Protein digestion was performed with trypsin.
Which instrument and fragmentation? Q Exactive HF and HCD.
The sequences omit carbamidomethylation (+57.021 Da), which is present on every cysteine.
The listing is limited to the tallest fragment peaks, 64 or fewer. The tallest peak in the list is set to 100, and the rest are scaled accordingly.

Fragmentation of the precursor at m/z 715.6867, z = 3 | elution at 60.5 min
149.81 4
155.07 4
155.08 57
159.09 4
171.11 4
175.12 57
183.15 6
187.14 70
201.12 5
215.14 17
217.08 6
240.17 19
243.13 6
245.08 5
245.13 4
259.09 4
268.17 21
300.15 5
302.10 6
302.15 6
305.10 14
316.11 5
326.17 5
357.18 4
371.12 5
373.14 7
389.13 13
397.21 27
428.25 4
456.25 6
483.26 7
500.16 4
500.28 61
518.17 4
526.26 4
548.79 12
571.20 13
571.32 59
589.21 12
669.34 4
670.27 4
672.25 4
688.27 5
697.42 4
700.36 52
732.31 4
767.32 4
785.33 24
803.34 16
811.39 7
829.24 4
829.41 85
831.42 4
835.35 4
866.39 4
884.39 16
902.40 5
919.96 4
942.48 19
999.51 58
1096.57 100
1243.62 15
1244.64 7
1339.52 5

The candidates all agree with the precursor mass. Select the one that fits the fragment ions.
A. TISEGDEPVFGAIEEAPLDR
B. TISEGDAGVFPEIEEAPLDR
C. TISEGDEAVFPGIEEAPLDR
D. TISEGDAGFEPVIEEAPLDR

C

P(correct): 99%
Ions assigned: 155.08 int(PG) | 171.11 int(AV) | 175.12 y1 | 187.14 a2 | 201.12 int(IS) | 215.14 b2 | 217.08 int(SE) | 243.13 int(IE) | 245.08 int(DE) | 245.13 int(FP) | 259.09 int(EE) | 268.17 int(PGI) | 300.15 int(EAV) | 302.10 int(EGD) | 302.15 int(FPG) | 316.11 int(DEA) | 326.17 int(PLD) | 373.14 int(GDEA) | 389.13 int(SEGD) | 397.21 int(PGIE) | 483.26 y4-NH3 | 500.28 y4 | 548.79 y10^2 | 571.32 y5 | 700.36 y6 | 732.31 b7 | 785.33 b8-H2O | 803.34 b8 | 811.39 y7-H2O | 829.41 y7 | 884.39 b9-H2O | 902.40 b9 | 942.48 y8 | 999.51 y9 | 1096.57 y10 | 1243.62 y11